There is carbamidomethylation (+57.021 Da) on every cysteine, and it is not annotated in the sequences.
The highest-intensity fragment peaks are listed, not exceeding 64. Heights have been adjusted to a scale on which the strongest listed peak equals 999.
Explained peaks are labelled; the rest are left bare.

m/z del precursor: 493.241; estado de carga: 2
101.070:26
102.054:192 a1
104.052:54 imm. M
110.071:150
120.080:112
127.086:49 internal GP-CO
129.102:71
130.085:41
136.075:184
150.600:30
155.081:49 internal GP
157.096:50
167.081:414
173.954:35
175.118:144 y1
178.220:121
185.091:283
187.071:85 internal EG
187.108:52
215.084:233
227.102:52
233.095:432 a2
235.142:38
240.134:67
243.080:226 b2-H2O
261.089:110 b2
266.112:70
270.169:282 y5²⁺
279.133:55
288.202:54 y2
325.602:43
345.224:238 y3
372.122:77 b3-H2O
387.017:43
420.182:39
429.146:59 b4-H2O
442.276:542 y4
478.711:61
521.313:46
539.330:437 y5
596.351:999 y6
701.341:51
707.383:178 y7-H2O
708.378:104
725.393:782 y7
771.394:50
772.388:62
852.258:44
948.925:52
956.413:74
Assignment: EMEGPPGLR - 0.99
Molecular formula: C41H68N12O14S
Monoisotopic mass: 984.4699 Da
Matched intensity: 64%
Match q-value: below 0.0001
Organism: Homo sapiens
Measured neutral mass: 984.467 Da

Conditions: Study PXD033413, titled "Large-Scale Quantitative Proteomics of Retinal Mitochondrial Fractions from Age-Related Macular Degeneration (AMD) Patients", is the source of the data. The material is from Homo sapiens. The sample: material: retinal pigment epithelium, organelle-enriched fraction; clinical group: no AMD (Minnesota Grading System stage 1). Digest: trypsin. The instrument in this experiment was Orbitrap Fusion Lumos.